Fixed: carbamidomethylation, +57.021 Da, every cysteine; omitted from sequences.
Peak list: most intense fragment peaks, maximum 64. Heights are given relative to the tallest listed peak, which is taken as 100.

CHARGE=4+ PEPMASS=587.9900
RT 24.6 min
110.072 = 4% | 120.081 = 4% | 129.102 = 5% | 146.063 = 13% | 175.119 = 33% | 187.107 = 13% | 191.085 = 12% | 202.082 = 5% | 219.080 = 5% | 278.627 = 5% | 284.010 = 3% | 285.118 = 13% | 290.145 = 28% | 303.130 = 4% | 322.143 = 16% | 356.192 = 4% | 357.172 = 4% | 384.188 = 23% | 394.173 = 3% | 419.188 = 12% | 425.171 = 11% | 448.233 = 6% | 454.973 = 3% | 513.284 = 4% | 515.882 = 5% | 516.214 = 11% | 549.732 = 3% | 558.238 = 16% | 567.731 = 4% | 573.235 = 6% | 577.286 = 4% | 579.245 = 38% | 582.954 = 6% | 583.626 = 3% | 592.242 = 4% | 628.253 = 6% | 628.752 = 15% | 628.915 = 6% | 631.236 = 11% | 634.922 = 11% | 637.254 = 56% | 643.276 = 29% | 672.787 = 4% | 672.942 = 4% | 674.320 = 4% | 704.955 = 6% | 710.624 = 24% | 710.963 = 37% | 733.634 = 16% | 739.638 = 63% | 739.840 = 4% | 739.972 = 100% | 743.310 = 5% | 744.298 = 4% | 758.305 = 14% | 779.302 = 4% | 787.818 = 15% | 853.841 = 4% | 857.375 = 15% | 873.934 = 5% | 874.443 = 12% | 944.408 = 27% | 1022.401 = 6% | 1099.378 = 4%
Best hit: MSNLENDRDERDDDSHEDR with an M+1 precursor (moderate, 75%); or MSN[Deamidated]LENDRDERDDDSHEDR (very low, 10%)
The extra dalton could be deamidation or an isotope peak.
Precursor neutral mass: 2347.931 Da (M+1 peak)
Annotated peaks, taking the likeliest candidate: 110.072 immonium H | 175.119 y1+ | 191.085 a2+ | 202.082 int. SN | 219.080 b2+ | 278.627 y4++ | 290.145 y2+ | 322.143 y5++ | 419.188 y3+ | 425.171 y10+++ | 628.253 y10-H2O++ | 628.752 y10-H2O++ isotope | 634.922 y15+++ | 637.254 y10++ | 643.276 y5+ | 710.624 y17+++ | 710.963 y17+++ isotope | 739.638 y18+++ | 739.972 y18+++ isotope | 758.305 y6+

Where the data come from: Biological source: Homo sapiens. Proteins were digested with trypsin. MS2 fragmentation method: HCD.